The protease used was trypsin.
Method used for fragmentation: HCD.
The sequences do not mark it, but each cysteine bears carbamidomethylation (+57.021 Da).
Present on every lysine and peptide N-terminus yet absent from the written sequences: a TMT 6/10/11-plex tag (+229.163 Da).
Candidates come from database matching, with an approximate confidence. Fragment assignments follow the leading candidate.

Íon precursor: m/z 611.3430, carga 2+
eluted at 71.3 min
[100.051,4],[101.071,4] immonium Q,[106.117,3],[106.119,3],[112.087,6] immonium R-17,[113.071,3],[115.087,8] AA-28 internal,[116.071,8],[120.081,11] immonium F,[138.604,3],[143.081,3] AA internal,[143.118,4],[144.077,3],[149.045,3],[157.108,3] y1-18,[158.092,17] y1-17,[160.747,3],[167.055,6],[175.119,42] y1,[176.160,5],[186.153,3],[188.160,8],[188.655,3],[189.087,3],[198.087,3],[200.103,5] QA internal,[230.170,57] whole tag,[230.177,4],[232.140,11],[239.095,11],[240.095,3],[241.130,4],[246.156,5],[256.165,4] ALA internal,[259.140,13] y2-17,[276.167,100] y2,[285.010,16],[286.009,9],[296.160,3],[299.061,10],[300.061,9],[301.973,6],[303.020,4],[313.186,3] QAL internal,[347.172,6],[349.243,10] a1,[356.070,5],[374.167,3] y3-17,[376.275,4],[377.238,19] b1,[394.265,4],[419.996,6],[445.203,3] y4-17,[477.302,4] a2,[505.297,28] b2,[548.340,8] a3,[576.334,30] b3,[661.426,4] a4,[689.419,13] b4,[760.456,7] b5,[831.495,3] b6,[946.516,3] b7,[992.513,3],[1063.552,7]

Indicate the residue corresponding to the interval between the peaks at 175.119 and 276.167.
The separation is 101.048, consistent with threonine (T) at residue mass 101.048.

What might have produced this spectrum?
FQALAADTR
Chance of being right: 99%